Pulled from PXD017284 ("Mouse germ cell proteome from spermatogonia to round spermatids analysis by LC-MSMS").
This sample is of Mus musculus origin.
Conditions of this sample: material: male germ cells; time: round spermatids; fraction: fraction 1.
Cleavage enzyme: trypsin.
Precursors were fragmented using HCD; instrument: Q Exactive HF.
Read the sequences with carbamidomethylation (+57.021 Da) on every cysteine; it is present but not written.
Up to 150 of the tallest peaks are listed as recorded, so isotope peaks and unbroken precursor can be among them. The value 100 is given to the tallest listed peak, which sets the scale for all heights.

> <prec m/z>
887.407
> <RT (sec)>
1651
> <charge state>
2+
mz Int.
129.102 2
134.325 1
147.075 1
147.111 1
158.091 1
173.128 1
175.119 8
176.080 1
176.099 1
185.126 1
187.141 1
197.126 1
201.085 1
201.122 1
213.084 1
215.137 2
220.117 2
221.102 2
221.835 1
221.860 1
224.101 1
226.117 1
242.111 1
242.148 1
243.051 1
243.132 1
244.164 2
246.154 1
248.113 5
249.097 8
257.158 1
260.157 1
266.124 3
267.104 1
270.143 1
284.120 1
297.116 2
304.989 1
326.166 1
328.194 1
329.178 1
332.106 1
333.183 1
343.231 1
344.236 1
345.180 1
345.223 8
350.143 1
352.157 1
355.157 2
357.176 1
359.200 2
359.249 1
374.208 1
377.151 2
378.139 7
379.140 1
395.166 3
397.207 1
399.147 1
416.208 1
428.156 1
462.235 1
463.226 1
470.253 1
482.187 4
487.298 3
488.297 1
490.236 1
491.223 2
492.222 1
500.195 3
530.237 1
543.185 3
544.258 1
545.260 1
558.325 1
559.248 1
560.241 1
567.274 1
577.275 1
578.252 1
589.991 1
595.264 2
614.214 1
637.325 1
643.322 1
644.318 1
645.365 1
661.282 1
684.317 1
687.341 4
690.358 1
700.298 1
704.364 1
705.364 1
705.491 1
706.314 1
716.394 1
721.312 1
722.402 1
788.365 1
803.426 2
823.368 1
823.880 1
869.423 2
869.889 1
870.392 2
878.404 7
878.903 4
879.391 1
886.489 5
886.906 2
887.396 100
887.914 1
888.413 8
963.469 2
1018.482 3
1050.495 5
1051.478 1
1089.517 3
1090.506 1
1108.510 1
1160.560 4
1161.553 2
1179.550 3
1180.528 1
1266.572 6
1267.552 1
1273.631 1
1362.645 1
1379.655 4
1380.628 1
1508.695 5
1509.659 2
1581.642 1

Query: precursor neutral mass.
1772.799 Da, found by subtracting 1.00728 from the m/z and multiplying the difference by 2.

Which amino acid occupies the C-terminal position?
It is arginine (R).

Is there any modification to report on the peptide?
The answer is no.

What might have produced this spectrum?
QHELSESCSASALQAR, confident, 99%

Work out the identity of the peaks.
y1-NH3 (158.091); LS-CO internal (173.128); y1 (175.119); AL internal (185.126); LS internal (201.122); EL-CO internal (215.137); LQ internal (242.148); EL internal (243.132); y2 (246.154); b2-H2O (248.113); b2-NH3 (249.097); b2 (266.124); y3 (374.208); b3-H2O (377.151); b3-NH3 (378.139); b3-NH3 13C (379.140); b3 (395.166); y4 (487.298); y4 13C (488.297); b4-H2O (490.236); b4-NH3 (491.223); y5 (558.325); b5-H2O (577.275); b5-NH3 (578.252); y6 (645.365); b6-H2O (706.314); y7 (716.394); y8 (803.426); y15^2 (823.368); precursor-H2O^2 (878.404); precursor-H2O^2 13C (878.903); y9 (963.469); y10 (1050.495); y11 (1179.550); y12 (1266.572); y13-NH3 (1362.645); y13 (1379.655); y14 (1508.695)